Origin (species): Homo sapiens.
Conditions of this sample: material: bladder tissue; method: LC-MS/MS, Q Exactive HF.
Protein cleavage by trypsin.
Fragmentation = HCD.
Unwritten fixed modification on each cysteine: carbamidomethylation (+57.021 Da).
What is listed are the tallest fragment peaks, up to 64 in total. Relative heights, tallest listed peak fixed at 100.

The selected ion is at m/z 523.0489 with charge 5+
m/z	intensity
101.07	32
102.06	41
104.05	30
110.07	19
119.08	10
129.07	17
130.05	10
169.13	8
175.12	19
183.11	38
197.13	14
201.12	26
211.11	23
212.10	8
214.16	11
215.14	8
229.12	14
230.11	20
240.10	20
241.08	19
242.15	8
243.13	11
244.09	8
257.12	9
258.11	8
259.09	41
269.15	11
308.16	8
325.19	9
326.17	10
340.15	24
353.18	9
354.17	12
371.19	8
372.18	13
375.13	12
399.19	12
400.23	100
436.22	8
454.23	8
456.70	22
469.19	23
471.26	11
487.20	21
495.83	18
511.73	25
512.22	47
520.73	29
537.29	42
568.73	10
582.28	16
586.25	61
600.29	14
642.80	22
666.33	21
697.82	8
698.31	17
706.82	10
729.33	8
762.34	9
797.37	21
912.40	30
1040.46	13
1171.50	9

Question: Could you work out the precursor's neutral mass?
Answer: It comes to 2610.208 Da, via (m/z − 1.00728) × 5.

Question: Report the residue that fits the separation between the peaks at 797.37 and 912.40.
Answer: Gap of 115.03 observed, consistent with residue mass 115.03 for aspartate (D).

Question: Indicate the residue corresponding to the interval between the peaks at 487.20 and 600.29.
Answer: That is a gap of 113.09, so it matches leucine or isoleucine (L/I) (residue mass 113.08).

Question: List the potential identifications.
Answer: EVEELEQLTQQLMQDMEHPQR (very high)

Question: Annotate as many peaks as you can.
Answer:
- 400.23: y3
- 586.25: y9^2
- 512.22: y8-NH3^2
- 537.29: y4
- 102.06: a1
- 259.09: int. EE
- 101.07: imm Q
- 104.05: imm M
- 912.40: y7
- 520.73: y8^2
- 201.12: a2
- 511.73: y8-H2O^2
- 340.15: b3-H2O
- 469.19: b4-H2O
- 211.11: b2-H2O
- 456.70: y7^2
- 642.80: y10^2
- 797.37: y6
- 666.33: y5
- 487.20: b4
- 240.10: int. EQ-H2O
- 230.11: int. TQ
- 110.07: imm H
- 175.12: y1
- 241.08: int. EE-H2O
- 698.31: y11-NH3^2
- 582.28: b5-H2O
- 197.13: int. LT-H2O
- 600.29: b5
- 229.12: b2
- 1040.46: y8
- 372.18: int. EEL
- 354.17: int. EEL-H2O
- 375.13: int. MQD
- 399.19: y6^2
- 243.13: int. EL
- 269.15: y4^2
- 214.16: int. QL-CO
- 471.26: int. QLTQ
- 706.82: y11^2
- 1171.50: y9
- 257.12: int. QQ
- 353.18: int. LEQ-H2O
- 762.34: y12-NH3^2
- 212.10: int. TQ-H2O
- 244.09: int. QD
- 242.15: int. QL
- 258.11: int. EQ
- 371.19: int. LEQ
- 729.33: b6
- 215.14: int. LT
- 697.82: y11-H2O^2

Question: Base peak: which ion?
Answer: m/z 400.23 is y3: the last 3 residues (PQR), charge 1+.

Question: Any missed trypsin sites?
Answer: None were missed.